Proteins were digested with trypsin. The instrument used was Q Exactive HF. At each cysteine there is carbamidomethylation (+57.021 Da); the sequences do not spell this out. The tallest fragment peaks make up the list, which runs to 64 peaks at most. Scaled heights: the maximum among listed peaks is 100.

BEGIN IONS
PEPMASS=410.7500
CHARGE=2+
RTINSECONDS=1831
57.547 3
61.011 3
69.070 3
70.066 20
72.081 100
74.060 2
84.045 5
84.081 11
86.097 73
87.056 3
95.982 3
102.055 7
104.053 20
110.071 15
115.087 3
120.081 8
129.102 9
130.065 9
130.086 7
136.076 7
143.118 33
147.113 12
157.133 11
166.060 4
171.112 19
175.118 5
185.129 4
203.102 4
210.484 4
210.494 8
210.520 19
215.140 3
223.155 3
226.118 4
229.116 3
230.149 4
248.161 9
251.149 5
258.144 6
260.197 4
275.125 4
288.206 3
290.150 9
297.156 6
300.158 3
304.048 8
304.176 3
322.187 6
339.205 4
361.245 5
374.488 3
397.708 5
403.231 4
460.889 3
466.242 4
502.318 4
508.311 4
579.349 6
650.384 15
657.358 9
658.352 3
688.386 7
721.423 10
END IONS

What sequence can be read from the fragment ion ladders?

The precursor appears at m/z 410.7500 with charge 2+; its neutral mass is 819.485 Da.

Starting from water plus a proton (19.018), the y series reads from the C-terminus:
y1 147.113: +128.095 = K
y2 248.161: +101.048 = T
y3 361.245: +113.084 = L/I
y4 508.311: +147.066 = F
y5 579.349: +71.038 = A
y6 650.384: +71.035 = A
y7 721.423: +71.039 = A
Final y -> MH+: 99.07 = V

So the match is VAAAFLTK, and its mass works out to 819.485 Da. These steps cannot tell L from I.

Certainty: 0.99
Peak identities: 72.081 -> immonium V; 86.097 -> immonium L/I; 143.118 -> a2; 171.112 -> b2; 650.384 -> y6; 147.113 -> y1; 84.081 -> immonium K-17; 721.423 -> y7; 290.150 -> internal AAF; 129.102 -> y1-18; 248.161 -> y2; 120.081 -> immonium F; 130.086 -> y1-17; 579.349 -> y5; 361.245 -> y3; 230.149 -> y2-18; 508.311 -> y4; 403.231 -> internal AAFL; 215.140 -> internal LT; 74.060 -> immonium T